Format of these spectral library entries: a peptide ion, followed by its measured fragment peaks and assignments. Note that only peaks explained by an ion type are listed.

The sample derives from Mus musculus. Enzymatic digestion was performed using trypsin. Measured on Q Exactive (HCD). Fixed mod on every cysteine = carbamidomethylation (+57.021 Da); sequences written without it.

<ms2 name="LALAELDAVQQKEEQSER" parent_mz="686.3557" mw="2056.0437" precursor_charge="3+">
<Mz>157.133 175.119 185.128 201.087 229.118 256.165 298.213 300.156 314.171 369.248 385.208 391.195 429.198 519.253 572.275 572.768 581.279 630.810 648.295 666.331 715.336 715.839 723.844 771.375 777.337 780.386 835.909 836.403 844.907 871.424 871.911 872.414 880.427 905.433 936.968 972.488 1016.463 1033.491 1144.530 1161.548 1260.611 1331.664 1446.679</Mz>
<h>71 17 100 13 6 8 27 11 25 6 13 11 12 15 13 18 11 12 18 44 5 5 46 7 35 56 12 19 65 5 7 9 88 34 52 24 8 30 14 42 14 12 12</h>
<ion>"a2" "y1" "b2" "AE internal" "LD internal" "ALA internal" "b3" "LDA internal" "LAE internal" "b4" "ALAE internal" "y3" "AELD internal" "y4" "y9-H2O^2+" "y9-NH3^2+" "y9^2+" "y10^2+" "y5" "y11^2+" "y12-NH3^2+" "y12-NH3^2+ 13C" "y12^2+" "y13-H2O^2+" "y6" "y13^2+" "y14-H2O^2+" "y14-NH3^2+" "y14^2+" "y15-H2O^2+" "y15-NH3^2+" "y15-NH3^2+ 13C" "y15^2+" "y7" "y16^2+" "y17^2+" "y8-NH3" "y8" "y9-NH3" "y9" "y10" "y11" "y12"</ion>
</ms2>
ID confidence: 0.99